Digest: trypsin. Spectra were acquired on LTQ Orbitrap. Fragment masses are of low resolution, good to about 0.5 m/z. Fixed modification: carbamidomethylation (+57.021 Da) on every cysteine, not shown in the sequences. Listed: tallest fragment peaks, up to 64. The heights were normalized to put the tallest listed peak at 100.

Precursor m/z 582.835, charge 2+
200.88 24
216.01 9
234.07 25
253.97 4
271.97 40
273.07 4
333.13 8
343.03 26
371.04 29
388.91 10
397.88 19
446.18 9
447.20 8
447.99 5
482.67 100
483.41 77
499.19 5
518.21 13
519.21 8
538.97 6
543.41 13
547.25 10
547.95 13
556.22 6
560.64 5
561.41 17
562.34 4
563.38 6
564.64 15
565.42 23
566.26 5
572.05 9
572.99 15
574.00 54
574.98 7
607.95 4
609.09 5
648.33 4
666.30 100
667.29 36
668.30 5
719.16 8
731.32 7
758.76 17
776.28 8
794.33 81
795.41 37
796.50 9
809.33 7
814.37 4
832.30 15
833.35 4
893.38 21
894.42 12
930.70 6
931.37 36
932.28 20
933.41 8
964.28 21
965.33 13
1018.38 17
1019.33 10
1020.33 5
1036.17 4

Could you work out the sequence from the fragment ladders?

Neutral precursor mass: 1163.655 Da, from m/z 582.835 at charge 2+.

y series, C-terminal residue first, counted from water plus a proton (19.018):
y2 234.07: +215.05 = a mass that would fit K/Q + S, or N + T
y3 333.13: +99.06 = V
y4 446.18: +113.05 = L/I
y5 609.09: +162.91 = Y
y6 666.30: +57.21 = G
y7 794.33: +128.03 = K/Q
y8 893.38: +99.05 = V
Final y -> MH+: 271.28 = a mass that would fit D + R

b series from the N-terminal end, starting value H+ (1.007):
b2 200.88: +199.87 = a mass that would fit A + E, or L/I + S, or T + V
b3 271.97: +71.09 = A
b4 371.04: +99.07 = V
b5 499.19: +128.15 = K/Q
b6 556.22: +57.03 = G
b7 719.16: +162.94 = Y
b8 832.30: +113.14 = L/I
b9 931.37: +99.07 = V
b10 1018.38: +87.01 = S
Last b -> MH+ - H2O (whole peptide): 128.27 = K/Q

Together the steps give <199.87>AV(K/Q)GYLVS(K/Q), with each open stretch written as its mass. L is written for L/I.

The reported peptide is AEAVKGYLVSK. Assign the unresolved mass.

AE accounts for the 199.87 gap (calc. 200.080).
The peptide's calculated mass is 1163.655 Da.

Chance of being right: 99%
Matched peaks:
234.07 → y2
333.13 → y3
446.18 → y4
609.09 → y5
666.30 → y6
794.33 → y7
397.88 → y7++
893.38 → y8
482.67 → y9++
547.25 → y10++
200.88 → b2
271.97 → b3
371.04 → b4
499.19 → b5
556.22 → b6
719.16 → b7
832.30 → b8
931.37 → b9
1018.38 → b10
216.01 → y2-H2O
648.33 → y6-H2O
776.28 → y7-H2O
253.97 → b3-H2O
814.37 → b8-H2O
343.03 → a4
574.00 → prec-H2O++
667.29 → y6 iso1
795.41 → y7 iso1
833.35 → b8 iso1
894.42 → y8 iso1
932.28 → b9 iso1
1019.33 → b10 iso1